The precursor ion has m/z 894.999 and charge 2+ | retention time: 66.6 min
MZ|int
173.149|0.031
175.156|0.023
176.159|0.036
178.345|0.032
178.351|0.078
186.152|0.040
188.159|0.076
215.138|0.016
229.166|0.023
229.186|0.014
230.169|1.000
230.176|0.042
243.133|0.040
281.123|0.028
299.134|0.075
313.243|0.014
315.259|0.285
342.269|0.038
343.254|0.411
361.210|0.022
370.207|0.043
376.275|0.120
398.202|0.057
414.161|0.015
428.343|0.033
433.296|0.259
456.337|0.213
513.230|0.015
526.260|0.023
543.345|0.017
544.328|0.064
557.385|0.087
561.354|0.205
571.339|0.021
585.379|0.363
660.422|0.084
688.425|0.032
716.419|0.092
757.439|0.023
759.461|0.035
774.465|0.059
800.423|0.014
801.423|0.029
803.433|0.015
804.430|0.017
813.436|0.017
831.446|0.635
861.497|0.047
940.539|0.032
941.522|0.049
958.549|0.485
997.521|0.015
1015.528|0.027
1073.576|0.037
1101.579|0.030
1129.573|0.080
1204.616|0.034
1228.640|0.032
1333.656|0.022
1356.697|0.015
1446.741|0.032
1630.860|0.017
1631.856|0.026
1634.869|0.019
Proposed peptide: [+229.1629]-ILEMDPSNVQGK[+229.1629] 0.99
PTMs: a TMT 6/10/11-plex tag on the N-terminus and a TMT 6/10/11-plex tag on K12; Matched intensity: 88%; Backbone bonds with an ion: 11 of 11; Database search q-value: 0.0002; Precursor neutral mass: 1787.983 Da; Order not shown by the fragments: none
Matched peaks: 215.138 int LE-CO; 230.169 intact tag; 243.133 int LE; 281.123 int PSN-H2O; 299.134 int PSN; 315.259 a1; 343.254 b1; 376.275 y1; 398.202 int PSNV; 414.161 int DPSN; 428.343 a2; 433.296 y2; 456.337 b2; 526.260 int PSNVQ; 543.345 y3-H2O; 544.328 y3-NH3; 557.385 a3; 561.354 y3; 585.379 b3; 660.422 y4; 688.425 a4; 716.419 b4; 757.439 y5-NH3; 774.465 y5; 813.436 b5-H2O; 831.446 b5; 861.497 y6; 940.539 y7-H2O; 941.522 y7-NH3; 958.549 y7; 997.521 b7-H2O; 1015.528 b7; 1073.576 y8; 1101.579 a8; 1129.573 b8; 1204.616 y9; 1228.640 b9; 1333.656 y10; 1356.697 b10; 1446.741 y11

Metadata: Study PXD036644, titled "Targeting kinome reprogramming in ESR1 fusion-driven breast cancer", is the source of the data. The study's record names Homo sapiens and Mus musculus. Sample details: material: patient-derived xenograft tumor; clinical group: ER-positive breast cancer; fraction: 05. Digestion enzyme: trypsin. These are HCD spectra acquired on LTQ Orbitrap.